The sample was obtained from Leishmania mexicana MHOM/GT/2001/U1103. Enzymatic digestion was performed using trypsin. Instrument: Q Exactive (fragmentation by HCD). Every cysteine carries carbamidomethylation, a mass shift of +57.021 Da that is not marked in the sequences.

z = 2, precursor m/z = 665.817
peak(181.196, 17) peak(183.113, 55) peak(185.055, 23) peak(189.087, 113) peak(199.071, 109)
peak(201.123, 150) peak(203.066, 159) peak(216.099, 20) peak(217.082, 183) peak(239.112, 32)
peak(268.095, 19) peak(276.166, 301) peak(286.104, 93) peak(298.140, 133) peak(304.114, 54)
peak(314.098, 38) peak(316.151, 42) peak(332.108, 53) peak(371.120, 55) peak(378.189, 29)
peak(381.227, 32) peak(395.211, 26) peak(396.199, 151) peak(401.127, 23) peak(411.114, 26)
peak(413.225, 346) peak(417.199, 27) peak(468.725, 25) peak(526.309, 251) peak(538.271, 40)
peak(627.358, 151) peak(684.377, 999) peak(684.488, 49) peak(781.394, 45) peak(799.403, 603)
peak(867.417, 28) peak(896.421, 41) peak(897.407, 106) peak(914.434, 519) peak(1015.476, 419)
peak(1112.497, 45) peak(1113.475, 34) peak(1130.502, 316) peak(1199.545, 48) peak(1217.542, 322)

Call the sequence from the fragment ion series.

The precursor at m/z 665.817 with charge 2+ has a neutral mass of 1329.619 Da.

y ions in order from the C-terminus, measured from water plus a proton (19.018):
y2 276.166: +257.148 = a gap that fits E + K, or R + T (order open)
y3 413.225: +137.059 = H
y4 526.309: +113.084 = L/I
y5 627.358: +101.049 = T
y6 684.377: +57.019 = G
y7 799.403: +115.026 = D
y8 914.434: +115.031 = D
y9 1015.476: +101.042 = T
y10 1130.502: +115.026 = D
y11 1217.542: +87.040 = S
MH+ - last y ion: 113.08 = L/I

The b ladder begins at 1.007 (a proton) and is read from the N-terminus:
b2 201.123: +200.116 = a gap that fits L/I + S, or T + V (order open)
b3 316.151: +115.028 = D
b4 417.199: +101.048 = T

What the steps support is LSDTDDGTLH[gap 257.148]; they leave the rest open. Any L could be I.

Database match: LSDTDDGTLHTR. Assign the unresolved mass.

257.148: TR, 257.149 by calculation
Its calculated mass is 1329.616 Da, and the precursor gives 1329.619.

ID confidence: 0.99
Identified fragments: [(276.17, "y2"), (413.23, "y3"), (526.31, "y4"), (627.36, "y5"), (684.38, "y6"), (799.40, "y7"), (914.43, "y8"), (1015.48, "y9"), (1130.50, "y10"), (1217.54, "y11"), (201.12, "b2"), (316.15, "b3"), (417.20, "b4"), (395.21, "y3-H2O"), (396.20, "y3-NH3"), (781.39, "y7-H2O"), (896.42, "y8-H2O"), (897.41, "y8-NH3"), (1112.50, "y10-H2O"), (1113.48, "y10-NH3"), (183.11, "b2-H2O"), (298.14, "b3-H2O"), (185.06, "internal-SD-H2O"), (189.09, "internal-DT-CO"), (199.07, "internal-DT-H2O"), (203.07, "internal-SD"), (217.08, "internal-DT"), (239.11, "internal-HT"), (286.10, "internal-SDT-H2O"), (304.11, "internal-SDT"), (314.10, "internal-DTD-H2O"), (332.11, "internal-DTD")]